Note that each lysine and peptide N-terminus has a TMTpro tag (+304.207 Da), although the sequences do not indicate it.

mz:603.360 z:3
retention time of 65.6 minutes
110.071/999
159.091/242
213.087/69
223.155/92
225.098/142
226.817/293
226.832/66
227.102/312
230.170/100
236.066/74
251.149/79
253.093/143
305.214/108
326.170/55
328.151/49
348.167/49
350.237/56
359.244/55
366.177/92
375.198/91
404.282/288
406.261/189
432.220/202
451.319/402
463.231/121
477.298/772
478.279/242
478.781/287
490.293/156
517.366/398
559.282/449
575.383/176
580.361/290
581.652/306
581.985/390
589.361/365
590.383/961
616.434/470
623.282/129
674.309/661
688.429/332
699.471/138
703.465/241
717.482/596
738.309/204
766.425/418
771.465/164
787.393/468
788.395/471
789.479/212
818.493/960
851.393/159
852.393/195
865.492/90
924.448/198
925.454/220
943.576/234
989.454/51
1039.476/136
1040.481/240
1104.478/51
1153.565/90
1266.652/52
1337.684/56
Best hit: VIVTPEVGEQ(deam)K, probability 99%
Modifications: deamidation on Q10; Molecular formula: C69[13C]14H140N14[15N]4O25; Calculated mass: 1807.0588 Da; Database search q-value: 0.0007; From protein: DNA-directed RNA polymerase subunit beta' (rpoC, Q6MJ10); Observed mass: 1807.058 Da
Peaks accounted for:
ion	m/z
y1	451.319
y2	580.361
y4	766.425
y5	865.492
b1	404.282
b2	517.366
b3	616.434
b4	717.482
b6	943.576
b4-H2O	699.471
internal-PEV	326.170
internal-TPE	328.151
tag ion	305.214

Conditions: Digestion protease: trypsin. These spectra were measured on Orbitrap Fusion Lumos.